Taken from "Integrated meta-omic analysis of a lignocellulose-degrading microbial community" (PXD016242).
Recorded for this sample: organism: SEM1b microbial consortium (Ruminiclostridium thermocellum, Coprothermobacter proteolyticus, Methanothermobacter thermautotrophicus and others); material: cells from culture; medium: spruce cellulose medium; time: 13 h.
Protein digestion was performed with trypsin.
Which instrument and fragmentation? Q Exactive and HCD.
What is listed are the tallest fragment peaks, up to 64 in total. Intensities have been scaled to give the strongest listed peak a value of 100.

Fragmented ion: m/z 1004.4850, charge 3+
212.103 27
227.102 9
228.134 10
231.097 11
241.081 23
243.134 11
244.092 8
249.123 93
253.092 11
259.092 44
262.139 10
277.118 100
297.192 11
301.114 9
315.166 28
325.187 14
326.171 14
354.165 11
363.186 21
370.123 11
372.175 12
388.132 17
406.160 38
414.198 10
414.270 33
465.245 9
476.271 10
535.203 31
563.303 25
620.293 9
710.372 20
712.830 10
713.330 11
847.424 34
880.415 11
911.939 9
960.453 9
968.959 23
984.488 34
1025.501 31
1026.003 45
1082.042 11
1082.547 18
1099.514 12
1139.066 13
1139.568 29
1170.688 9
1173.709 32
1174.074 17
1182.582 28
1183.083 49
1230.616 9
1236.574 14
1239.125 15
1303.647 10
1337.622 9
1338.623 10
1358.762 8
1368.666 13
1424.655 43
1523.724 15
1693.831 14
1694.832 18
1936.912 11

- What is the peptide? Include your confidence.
  FEEELSNLLNEGLVSTHDHHFSLTDK [0.99]

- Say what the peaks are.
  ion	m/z
b2	277.118
a2	249.123
y21++ M+1	1183.083
y18++ M+1	1026.003
internal EE	259.092
y12	1424.655
b3	406.160
y7	847.424
y8	984.488
y18++	1025.501
b4	535.203
y20++ M+1	1139.568
y21++	1182.582
internal LSN	315.166
y5	563.303
internal EE-H2O	241.081
y17++	968.959
y3	363.186
y6	710.372
y19++ M+1	1082.547
y15 M+1	1694.832
y21-NH3++	1174.074
internal EEE	388.132
y13	1523.724
y22++	1239.125
y10	1236.574
y15	1693.831
y20++	1139.066
y9	1099.514
internal EEL	372.175
internal HD	253.092
y17	1936.912
internal EEL-H2O	354.165
internal EL	243.134
y19++	1082.042
internal EEE-H2O	370.123
y12++ M+1	713.330
internal EE-CO	231.097
y12++	712.830
internal NL	228.134
internal LNEG	414.198
y11 M+1	1338.623
y23++	1303.647
y2	262.139
y4	476.271
y22-NH3++	1230.616
y11	1337.622
y17-NH3++	960.453
y16++	911.939
internal NEG	301.114
internal NE	244.092

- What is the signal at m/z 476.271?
  m/z 476.271 is y4: the last 4 residues (LTDK), charge 1+.

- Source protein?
  N(4)-bis(aminopropyl)spermidine synthase (bpsA, B5Y8E1, Coprothermobacter proteolyticus), residues 33 to 58.